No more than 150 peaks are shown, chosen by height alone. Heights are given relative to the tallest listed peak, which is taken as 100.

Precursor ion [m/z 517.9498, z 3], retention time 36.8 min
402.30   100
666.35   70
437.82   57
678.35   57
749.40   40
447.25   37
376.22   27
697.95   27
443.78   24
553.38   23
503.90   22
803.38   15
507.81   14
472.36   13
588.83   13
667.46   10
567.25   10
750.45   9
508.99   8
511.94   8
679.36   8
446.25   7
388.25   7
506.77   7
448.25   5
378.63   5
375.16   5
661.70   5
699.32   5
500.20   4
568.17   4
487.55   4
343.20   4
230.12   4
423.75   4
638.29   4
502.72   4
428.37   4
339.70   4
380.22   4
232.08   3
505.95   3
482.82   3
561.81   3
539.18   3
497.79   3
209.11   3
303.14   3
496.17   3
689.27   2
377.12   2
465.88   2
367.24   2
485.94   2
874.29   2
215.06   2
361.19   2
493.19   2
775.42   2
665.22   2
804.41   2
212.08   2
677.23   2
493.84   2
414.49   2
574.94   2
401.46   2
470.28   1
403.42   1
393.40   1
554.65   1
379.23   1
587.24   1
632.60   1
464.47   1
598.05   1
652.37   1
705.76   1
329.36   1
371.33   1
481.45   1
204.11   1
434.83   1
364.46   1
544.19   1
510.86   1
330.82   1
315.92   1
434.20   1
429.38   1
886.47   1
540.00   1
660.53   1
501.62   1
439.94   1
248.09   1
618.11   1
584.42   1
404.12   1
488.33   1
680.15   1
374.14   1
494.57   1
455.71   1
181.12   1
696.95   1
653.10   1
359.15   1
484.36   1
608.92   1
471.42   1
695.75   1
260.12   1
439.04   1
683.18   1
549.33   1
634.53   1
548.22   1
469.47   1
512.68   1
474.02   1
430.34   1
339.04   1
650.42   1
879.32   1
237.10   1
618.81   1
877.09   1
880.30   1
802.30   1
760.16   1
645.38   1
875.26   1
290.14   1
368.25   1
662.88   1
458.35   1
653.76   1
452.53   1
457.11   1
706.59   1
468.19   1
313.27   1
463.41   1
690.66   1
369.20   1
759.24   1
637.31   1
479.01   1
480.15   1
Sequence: [+229.1629]-SSYVHAC[+57.0215]AAK[+229.1629]
Confidence: near certain, 99%
Calculated monoisotopic mass: 1550.8281 Da; Mass error: -0.3 ppm; Cleavages seen: 6 of 9; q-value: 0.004
Assignments: 402.30: b5(2+); 666.35: b4; 437.82: b6(2+); 678.35: y4; 749.40: y5; 447.25: y2; 376.22: y1; 443.78: y6(2+); 553.38: b8(2+); 803.38: b5; 588.83: b9(2+); 667.46: b4+i; 567.25: b3; 750.45: y5+i; 679.36: y4+i; 448.25: y2+i; 375.16: y5(2+); 568.17: b3+i; 339.70: y4(2+); 539.18: a3; 377.12: y1+i; 804.41: b5+i

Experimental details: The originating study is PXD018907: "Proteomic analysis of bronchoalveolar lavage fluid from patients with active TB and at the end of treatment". Species sampled: Homo sapiens. BALF supernatant filtered, concentrated, albumin/IgG depleted, acetone precipitated, FASP trypsin digestion, TMT 10-plex labelling, pooled, C18 StageTip high-pH fractionation (10 fractions); nanoLC C18, Orbitrap Fusion Lumos, positive DDA SPS-MS3. Sample details: material: bronchoalveolar lavage fluid supernatant; mixed groups: active TB pretreatment and end of treatment in one TMT set; extract: albumin and IgG depleted, C18 StageTip fractionated peptides; fraction: fraction 5. The protein sample was treated with trypsin for digestion. The spectra come from Orbitrap Fusion Lumos, and fragmentation was by CID. Fragment m/z values are accurate only to about 0.5.